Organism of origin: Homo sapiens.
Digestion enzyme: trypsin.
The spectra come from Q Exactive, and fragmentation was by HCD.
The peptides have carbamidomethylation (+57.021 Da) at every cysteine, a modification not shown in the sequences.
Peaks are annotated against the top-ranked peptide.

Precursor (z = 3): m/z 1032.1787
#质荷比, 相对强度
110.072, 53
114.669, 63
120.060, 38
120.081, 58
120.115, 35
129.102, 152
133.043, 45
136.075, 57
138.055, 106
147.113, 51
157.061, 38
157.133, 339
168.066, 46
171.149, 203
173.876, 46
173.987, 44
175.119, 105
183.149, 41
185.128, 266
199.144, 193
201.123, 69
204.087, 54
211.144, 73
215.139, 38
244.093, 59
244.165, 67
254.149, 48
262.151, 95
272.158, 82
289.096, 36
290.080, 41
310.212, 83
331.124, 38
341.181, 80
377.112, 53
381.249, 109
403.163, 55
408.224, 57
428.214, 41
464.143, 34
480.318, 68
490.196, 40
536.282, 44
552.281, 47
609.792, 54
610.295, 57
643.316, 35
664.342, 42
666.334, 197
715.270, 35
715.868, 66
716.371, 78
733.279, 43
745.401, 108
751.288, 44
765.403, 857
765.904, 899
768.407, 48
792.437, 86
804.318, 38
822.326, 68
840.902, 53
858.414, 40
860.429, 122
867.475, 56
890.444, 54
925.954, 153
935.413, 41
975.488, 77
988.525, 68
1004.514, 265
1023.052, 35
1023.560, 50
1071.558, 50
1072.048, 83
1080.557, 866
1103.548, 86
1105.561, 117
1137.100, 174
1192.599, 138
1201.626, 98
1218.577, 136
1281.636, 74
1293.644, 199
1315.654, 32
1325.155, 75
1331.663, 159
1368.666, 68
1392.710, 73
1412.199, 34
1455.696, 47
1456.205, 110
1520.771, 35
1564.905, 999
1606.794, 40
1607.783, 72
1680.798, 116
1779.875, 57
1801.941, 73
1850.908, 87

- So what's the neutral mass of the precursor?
  3093.514 Da, from (m/z − 1.00728) × 3.

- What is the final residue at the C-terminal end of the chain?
  The residue is lysine (K).

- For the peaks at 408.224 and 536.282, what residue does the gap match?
  The gap amounts to 128.058; the matching residue is glutamine (Q) at residue mass 128.059.

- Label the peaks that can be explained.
  y1 +K at 147.113 | y3 +NF at 408.224 | y4 +Q at 536.282 | y5 +Q at 664.342 | y6 +K at 792.437 | y8 +PD at 1004.514 | y9 +T at 1105.561 | y10 +S at 1192.599 | y11 +T at 1293.644 | y12 +V at 1392.710 | y13 +Q at 1520.771 | y14 +C at 1680.798 | y14++ at 840.902 | y15 +V at 1779.875 | y15++ at 890.444 | y16 +A at 1850.908 | y16++ at 925.954 | y17++ +V at 975.488 | y19++ +PL at 1080.557 | y20++ +L at 1137.100 | y21++ +E at 1201.626 | y22++ +C at 1281.636 | y23++ +S at 1325.155 | y24++ +S at 1368.666 | y25++ +S at 1412.199 | y26++ +S at 1455.696 | b2 +AI at 185.128 | b3 +S at 272.158 | b8 at 822.326 | b9 +L at 935.413 | b13 at 1315.654 | y1-H2O at 129.102 | y19-H2O++ at 1071.558 | y19-NH3++ at 1072.048 | b3-H2O at 254.149 | b4-H2O at 341.181 | b5-H2O at 428.214 | b8-H2O at 804.318 | a2 at 157.133 | a3 at 244.165 | internal PLV at 310.212 | internal SCE at 377.112 | internal PLVA at 381.249 | internal CEL at 403.163 | internal SSCE at 464.143 | internal PLVAV at 480.318 | internal SCEL at 490.196 | imm. F at 120.081 | imm. C(cam) at 133.043 | y26++ iso1 at 1456.205

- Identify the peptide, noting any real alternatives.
  AISSSSCELPLVAVCQVTSTPDKQQNFK 99%

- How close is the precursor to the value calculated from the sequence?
  The mass error is +1.0 ppm, as the calculated m/z is 1032.1776.